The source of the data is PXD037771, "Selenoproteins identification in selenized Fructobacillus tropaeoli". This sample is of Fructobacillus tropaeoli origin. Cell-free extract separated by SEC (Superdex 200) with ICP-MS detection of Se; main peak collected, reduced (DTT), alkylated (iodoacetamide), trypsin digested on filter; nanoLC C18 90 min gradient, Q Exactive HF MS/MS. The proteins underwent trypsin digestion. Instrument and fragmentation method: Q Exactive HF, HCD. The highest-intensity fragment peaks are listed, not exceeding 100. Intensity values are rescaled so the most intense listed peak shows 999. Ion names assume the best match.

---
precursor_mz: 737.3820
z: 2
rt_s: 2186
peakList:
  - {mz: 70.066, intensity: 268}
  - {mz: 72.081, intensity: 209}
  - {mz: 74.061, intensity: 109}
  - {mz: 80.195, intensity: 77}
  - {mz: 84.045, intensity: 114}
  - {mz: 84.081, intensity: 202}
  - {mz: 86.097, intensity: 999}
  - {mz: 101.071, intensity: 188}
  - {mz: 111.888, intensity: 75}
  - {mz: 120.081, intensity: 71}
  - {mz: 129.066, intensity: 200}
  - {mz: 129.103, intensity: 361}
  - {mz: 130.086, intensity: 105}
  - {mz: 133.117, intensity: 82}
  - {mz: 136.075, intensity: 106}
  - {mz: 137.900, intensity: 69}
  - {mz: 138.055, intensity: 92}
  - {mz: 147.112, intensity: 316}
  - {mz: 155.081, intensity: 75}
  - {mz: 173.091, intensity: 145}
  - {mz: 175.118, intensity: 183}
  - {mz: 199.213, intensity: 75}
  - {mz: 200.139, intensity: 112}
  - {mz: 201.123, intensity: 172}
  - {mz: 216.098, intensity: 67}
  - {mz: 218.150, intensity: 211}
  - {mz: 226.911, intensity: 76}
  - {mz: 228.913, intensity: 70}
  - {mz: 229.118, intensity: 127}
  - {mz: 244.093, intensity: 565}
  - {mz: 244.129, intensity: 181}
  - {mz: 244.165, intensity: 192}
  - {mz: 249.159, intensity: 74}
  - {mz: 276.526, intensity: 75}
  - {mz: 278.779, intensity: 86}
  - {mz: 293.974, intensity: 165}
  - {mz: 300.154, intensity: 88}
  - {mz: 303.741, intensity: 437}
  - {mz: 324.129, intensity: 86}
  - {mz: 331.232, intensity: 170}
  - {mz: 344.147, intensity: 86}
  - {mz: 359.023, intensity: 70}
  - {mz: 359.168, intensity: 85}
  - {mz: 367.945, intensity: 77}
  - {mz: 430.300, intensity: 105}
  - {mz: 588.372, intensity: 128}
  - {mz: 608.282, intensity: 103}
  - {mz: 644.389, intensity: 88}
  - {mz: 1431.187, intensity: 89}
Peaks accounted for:
- 147.112: y1 +K
- 218.150: y2 +A
- 331.232: y3 +L
- 430.300: y4 +V
- 588.372: y6 +SA
- 129.066: b2 +GA
- 244.093: b3 +D
- 129.103: y1-H2O
- 130.086: y1-NH3
- 200.139: y2-H2O
- 201.123: y2-NH3
- 101.071: a2
- 216.098: a3
- 229.118: int. DL
- 300.154: int. ADL
- 344.147: int. DLD
- 72.081: imm(V)
- 74.061: imm(T)
- 84.045: imm(Q-NH3)
- 84.081: imm(K-NH3)
- 86.097: imm(L/I)
Top candidate: GADLDQTGQSAVLAK
Confidence in the match: 99%
Modified residues: none
Chemical formula: C61H104N18O24
Monoisotopic mass: 1472.7471 Da
Error: +1.6 ppm
Matched intensity: 59%
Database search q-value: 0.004
Measured neutral mass: 1472.749 Da
Residues whose order the peaks leave open: G1-A2, L4-Q9, S10-A11